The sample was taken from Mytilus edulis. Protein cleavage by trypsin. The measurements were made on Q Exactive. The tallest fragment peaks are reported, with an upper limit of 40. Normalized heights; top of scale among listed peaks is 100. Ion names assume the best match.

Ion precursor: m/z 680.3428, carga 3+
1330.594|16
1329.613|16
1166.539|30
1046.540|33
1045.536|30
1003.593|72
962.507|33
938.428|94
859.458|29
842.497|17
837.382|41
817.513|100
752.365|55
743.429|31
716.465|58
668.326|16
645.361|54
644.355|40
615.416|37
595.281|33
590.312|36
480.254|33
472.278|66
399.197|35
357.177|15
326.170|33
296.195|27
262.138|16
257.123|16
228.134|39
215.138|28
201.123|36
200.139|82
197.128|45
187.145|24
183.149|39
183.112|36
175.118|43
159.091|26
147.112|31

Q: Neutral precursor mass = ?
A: Using (m/z − 1.00728) × 3, the mass is 2038.007 Da.

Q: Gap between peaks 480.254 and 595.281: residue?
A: The residue mass of aspartate (D) is 115.027, which matches the gap of 115.027.

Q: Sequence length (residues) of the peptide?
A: 19 residues long.

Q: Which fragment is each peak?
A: 175.118 y1; 480.254 y4; 595.281 y5; 837.382 y7; 938.428 y8; 1166.539 y10; 1329.613 y11; 257.123 b3; 399.197 b5

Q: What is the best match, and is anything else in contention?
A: GAQAAIVVYDITNQDTFGR (prob. 99%)

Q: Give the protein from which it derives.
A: small monomeric GTPase (MEDL_33982, A0A8S3SG42), residues 92 to 110.

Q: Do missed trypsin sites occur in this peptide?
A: None were missed.